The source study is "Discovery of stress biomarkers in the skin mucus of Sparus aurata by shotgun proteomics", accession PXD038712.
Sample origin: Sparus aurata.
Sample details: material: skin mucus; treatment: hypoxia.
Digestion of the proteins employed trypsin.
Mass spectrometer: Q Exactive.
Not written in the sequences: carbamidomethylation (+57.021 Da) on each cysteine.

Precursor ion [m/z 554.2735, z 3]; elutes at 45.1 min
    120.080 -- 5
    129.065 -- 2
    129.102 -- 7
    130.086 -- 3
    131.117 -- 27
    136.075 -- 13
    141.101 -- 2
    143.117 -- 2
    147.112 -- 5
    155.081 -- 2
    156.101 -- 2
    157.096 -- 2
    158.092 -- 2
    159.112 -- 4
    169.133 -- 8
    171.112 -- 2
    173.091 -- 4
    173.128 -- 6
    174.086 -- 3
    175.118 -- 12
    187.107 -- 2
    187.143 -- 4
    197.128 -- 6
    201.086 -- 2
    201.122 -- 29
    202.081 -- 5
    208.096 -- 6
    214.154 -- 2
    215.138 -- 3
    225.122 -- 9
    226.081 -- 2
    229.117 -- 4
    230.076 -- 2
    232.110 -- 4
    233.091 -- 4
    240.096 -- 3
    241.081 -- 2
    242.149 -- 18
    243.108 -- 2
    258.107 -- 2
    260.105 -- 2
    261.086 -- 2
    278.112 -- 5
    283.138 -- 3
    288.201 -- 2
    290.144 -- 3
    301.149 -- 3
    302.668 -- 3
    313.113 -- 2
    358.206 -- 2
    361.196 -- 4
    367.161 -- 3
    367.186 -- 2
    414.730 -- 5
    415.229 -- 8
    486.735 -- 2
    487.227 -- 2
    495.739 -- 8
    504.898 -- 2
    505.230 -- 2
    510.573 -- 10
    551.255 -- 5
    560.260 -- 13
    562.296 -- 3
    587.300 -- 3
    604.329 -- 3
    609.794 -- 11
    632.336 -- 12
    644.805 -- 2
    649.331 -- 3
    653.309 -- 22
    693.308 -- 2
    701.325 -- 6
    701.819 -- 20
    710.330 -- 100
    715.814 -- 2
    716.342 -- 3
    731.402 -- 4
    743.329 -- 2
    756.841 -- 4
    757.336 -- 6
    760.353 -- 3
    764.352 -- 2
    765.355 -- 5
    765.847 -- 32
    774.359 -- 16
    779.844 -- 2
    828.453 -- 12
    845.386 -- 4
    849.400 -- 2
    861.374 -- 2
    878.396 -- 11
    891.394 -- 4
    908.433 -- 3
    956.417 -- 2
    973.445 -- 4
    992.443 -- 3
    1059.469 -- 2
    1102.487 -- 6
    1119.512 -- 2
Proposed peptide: LQNSVEQEESRWR, 0.99
Mods: none
Chemical formula: C69H109N23O25
Calculated monoisotopic mass: 1659.7965 Da
Precursor mass error: +1.3 ppm
Share of listed intensity explained: 59%
Taxon: Sparus aurata
Precursor neutral mass: 1659.799 Da
Annotated peaks:
175.12: y1 +R
361.20: y2 +W
604.33: y4 +SR
302.67: y4(2+)
367.19: y5(2+) +E
495.74: y7(2+) +QE
1119.51: y8 +E
560.26: y8(2+)
609.79: y9(2+) +V
653.31: y10(2+) +S
710.33: y11(2+) +N
774.36: y12(2+) +Q
242.15: b2 +LQ
158.09: y1-17
587.30: y4-17
716.34: y5-17
845.39: y6-17
973.45: y7-17
486.74: y7-18(2+)
487.23: y7-17(2+)
1102.49: y8-17
551.26: y8-18(2+)
701.33: y11-18(2+)
701.82: y11-17(2+)
765.36: y12-18(2+)
765.85: y12-17(2+)
225.12: b2-17
214.15: a2
159.11: int SV-28
174.09: int NS-28
187.11: int SV
201.12: int VE-28
202.08: int NS
229.12: int VE
240.10: int EQ-18
243.11: int QN
258.11: int EQ
283.14: int NSV-18
301.15: int NSV